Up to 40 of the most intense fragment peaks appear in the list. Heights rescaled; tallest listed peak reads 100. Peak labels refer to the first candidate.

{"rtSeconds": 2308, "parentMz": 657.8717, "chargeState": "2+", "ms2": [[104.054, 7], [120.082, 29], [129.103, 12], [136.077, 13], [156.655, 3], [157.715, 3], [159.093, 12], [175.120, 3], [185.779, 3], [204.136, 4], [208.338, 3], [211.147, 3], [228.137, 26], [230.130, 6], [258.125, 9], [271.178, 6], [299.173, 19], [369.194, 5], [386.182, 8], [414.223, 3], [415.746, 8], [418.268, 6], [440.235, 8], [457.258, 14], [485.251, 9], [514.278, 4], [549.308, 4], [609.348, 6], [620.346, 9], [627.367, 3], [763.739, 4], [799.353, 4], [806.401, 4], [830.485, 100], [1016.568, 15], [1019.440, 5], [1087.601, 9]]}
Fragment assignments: y_2 +GK 204.14, y_4 +TL 418.27, y_5 +M 549.31, y_6 +A 620.35, y_8 +PL 830.49, y_8^2 415.75, y_9 +W 1016.57, y_10 +A 1087.60, b_3 +AGV 228.14, b_4 +A 299.17, b_5 +W 485.25, y_1-18 129.10, a_4 271.18, a_5 457.26, internal-PL 211.15, internal-AW-28 230.13, internal-AW 258.13, immonium M 104.05, immonium W 159.09
Possible peptides:
1) AGVAWPLAMTLGK: 99%
Mods: none | Calculated monoisotopic mass: 1313.7166 Da | Error: +9.3 ppm | Explained intensity: 71% | Backbone bonds with an ion: 7 of 12 | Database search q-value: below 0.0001 | Protein match: (Fe-S)-binding protein (C3Y92_16725, A0A4P6I4A3) | Observed mass: 1313.729 Da | Order taken from the database: A1-V3, P6-L7, T10-L11, G12-K13

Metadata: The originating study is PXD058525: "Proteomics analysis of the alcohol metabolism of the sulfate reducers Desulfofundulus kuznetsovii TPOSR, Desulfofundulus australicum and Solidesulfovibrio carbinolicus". The sample: material: cells; genotype: wild type; treatment: electron donor: ethanol; dose: 20 mM; medium: sulfate basal medium with cobalt and vitamin B12; time: mid-exponential phase. Proteins were proteolysed with trypsin. The fragmentation method was HCD, and the measurements were made on Orbitrap Exploris 480.